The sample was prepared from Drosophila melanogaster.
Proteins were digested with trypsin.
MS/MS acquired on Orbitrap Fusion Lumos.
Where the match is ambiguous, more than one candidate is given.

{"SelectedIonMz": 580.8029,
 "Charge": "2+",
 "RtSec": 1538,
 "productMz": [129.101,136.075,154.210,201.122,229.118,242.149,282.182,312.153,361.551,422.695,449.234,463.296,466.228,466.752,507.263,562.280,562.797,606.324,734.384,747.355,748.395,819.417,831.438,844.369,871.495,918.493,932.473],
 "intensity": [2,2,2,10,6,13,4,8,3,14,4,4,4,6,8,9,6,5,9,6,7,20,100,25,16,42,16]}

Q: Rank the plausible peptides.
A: EVTPGAVSC[Carbamidomethyl]IK - 99%

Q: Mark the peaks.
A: 129.101 -> y1-H2O | 201.122 -> a2 | 229.118 -> b2 | 312.153 -> b3-H2O | 466.228 -> b5-H2O | 466.752 -> y9²⁺ | 507.263 -> y4 | 606.324 -> y5 | 734.384 -> y7 | 831.438 -> y8 | 932.473 -> y9

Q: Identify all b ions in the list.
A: b2.

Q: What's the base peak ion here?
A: m/z 831.438 is identified as y8, representing the last 8 residues (PGAVSCIK), charge 1+.

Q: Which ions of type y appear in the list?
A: y4, y5, y7, y8 and y9.